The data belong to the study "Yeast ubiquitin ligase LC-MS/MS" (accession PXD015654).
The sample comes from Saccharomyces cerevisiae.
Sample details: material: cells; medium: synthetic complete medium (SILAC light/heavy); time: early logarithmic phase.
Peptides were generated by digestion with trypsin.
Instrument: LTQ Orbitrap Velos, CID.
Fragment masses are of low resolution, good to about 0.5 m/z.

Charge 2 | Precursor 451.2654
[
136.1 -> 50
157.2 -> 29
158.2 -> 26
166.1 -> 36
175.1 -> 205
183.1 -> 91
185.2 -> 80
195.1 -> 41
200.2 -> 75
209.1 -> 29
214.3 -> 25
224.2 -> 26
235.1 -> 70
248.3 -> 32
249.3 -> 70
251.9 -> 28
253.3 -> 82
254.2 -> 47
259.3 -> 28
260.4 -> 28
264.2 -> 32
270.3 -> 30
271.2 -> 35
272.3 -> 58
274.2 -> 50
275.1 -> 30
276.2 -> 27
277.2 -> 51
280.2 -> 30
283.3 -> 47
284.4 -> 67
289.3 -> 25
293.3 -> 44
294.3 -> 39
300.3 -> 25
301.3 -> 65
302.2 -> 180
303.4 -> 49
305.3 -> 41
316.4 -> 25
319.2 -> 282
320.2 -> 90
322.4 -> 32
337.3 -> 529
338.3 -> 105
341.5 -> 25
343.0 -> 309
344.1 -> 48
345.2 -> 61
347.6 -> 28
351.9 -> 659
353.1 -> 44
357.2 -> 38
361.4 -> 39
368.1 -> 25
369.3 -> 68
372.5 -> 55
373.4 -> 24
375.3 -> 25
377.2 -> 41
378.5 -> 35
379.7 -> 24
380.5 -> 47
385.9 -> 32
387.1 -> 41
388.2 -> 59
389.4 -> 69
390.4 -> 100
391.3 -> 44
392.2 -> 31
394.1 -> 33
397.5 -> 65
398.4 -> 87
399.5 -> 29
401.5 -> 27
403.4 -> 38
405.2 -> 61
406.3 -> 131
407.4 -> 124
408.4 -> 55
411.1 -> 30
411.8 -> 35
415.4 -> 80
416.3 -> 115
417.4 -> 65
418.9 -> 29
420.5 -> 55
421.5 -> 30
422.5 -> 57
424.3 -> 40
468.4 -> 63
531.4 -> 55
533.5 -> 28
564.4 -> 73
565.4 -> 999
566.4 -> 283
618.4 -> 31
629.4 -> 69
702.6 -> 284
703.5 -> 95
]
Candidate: AQHPAIVR[+10.0083], probability 99%
Modified residues: a heavy SILAC label on R8 | Elemental formula: C33[13C]6H66N10[15N]4O10 | Monoisotopic mass: 900.5169 Da | Source protein: Elongation factor 1-gamma 1 (CAM1, P29547) | Organism: Saccharomyces cerevisiae | Precursor neutral mass: 900.516 Da
Peaks accounted for: y5 565.4, y6++ 351.9, b3 337.3, y6 702.6, y5 isotope 566.4, b3-H2O 319.2, b4-H2O 416.3, y6 isotope 703.5, b2-NH3 183.1, b5++ 253.3, y1 185.2, b2 200.2, y2 284.4, b6 618.4